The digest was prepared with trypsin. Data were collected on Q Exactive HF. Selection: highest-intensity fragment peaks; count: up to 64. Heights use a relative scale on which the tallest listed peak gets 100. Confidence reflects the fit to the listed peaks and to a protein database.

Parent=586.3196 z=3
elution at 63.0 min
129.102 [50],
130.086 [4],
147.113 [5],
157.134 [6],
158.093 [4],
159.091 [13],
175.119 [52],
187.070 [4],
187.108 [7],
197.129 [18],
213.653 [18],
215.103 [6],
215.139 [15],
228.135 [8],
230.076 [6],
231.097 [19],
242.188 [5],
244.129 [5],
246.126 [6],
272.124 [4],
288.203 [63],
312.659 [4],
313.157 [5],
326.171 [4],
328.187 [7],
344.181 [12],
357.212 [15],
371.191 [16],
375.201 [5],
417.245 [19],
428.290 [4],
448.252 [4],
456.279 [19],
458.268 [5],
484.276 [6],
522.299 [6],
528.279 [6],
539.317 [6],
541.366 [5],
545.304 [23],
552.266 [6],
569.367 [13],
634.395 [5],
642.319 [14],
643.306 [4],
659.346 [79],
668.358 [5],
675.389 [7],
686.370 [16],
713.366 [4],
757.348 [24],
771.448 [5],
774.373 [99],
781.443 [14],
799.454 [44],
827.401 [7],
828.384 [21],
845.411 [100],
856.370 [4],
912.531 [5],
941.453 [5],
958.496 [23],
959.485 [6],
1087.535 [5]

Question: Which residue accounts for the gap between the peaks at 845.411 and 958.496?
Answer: Observed 113.085, residue mass 113.084, matched to leucine or isoleucine (L/I).

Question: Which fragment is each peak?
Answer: {"y1-NH3": 158.09, "y1": 175.12, "int(AD)": 187.07, "int(DV-CO)": 187.11, "int(IT-H2O)": 197.13, "int(DV)": 215.10, "int(IT)": 215.14, "int(DN)": 230.08, "int(TE)": 231.10, "b2": 242.19, "int(KD)": 244.13, "y2": 288.20, "int(ITE-H2O)": 326.17, "int(DVI)": 328.19, "int(ITE)": 344.18, "b3": 357.21, "int(QEI)": 371.19, "y3": 417.25, "a4": 428.29, "b4": 456.28, "y4-NH3": 528.28, "y4": 545.30, "b5": 569.37, "y5-NH3": 642.32, "y5": 659.35, "y6-NH3": 757.35, "y6": 774.37, "b7-H2O": 781.44, "b7": 799.45, "y7-H2O": 827.40, "y7-NH3": 828.38, "y7": 845.41, "b8": 912.53, "y8": 958.50, "y9": 1087.54}

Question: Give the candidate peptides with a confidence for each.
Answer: {"IKDVITEIADNQEIR": "98%"}